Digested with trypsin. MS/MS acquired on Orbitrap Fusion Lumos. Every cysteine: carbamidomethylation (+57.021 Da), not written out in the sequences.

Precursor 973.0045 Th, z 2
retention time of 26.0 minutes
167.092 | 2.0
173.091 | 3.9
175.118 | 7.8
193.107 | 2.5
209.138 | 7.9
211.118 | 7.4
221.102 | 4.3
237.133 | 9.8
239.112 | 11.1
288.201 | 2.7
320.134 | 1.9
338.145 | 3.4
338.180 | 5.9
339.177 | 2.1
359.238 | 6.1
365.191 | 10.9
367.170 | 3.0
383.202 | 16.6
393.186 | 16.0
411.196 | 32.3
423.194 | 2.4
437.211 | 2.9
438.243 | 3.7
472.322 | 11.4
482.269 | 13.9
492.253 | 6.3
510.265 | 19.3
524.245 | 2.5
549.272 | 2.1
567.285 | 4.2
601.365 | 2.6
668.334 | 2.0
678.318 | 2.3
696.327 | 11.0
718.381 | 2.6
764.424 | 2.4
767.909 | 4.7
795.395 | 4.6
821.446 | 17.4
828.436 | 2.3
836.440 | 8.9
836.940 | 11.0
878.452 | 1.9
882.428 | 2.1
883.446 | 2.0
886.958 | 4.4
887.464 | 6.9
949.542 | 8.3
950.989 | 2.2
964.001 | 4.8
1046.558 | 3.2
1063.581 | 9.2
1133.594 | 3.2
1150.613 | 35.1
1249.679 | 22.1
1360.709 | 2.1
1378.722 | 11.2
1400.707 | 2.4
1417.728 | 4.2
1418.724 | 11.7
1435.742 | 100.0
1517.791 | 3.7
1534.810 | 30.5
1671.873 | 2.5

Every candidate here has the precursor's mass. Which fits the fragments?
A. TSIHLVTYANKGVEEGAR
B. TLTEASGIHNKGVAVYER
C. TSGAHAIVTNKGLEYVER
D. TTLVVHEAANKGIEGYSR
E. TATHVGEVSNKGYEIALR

Selected: E, TATHVGEVSNKGYEIALR. Match counts for b and y ions: 1 for A, 2 for B, 2 for C, 1 for D and 26 for E.

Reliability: confident, 99%
Annotated peaks: 175.12 = y1, 288.20 = y2, 359.24 = y3, 472.32 = y4, 601.37 = y5, 764.42 = y6, 821.45 = y7, 949.54 = y8, 1063.58 = y9, 1150.61 = y10, 1249.68 = y11, 1378.72 = y12, 1435.74 = y13, 718.38 = y13++, 1534.81 = y14, 767.91 = y14++, 1671.87 = y15, 836.44 = y15++, 886.96 = y16++, 173.09 = b2, 411.20 = b4, 510.27 = b5, 567.29 = b6, 696.33 = b7, 795.40 = b8, 882.43 = b9, 1046.56 = y9-NH3, 1133.59 = y10-NH3, 1360.71 = y12-H2O, 1417.73 = y13-H2O, 1418.72 = y13-NH3, 1517.79 = y14-NH3, 878.45 = y16-NH3++, 393.19 = b4-H2O, 492.25 = b5-H2O, 549.27 = b6-H2O, 678.32 = b7-H2O, 383.20 = a4, 482.27 = a5, 668.33 = a7, 964.00 = precursor-H2O++, 209.14 = int. HV-CO, 211.12 = int. TH-CO, 221.10 = int. TH-H2O, 237.13 = int. HV, 239.11 = int. TH, 338.18 = int. THV, 423.19 = int. HVGE, 836.94 = y15++ M+1, 887.46 = y16++ M+1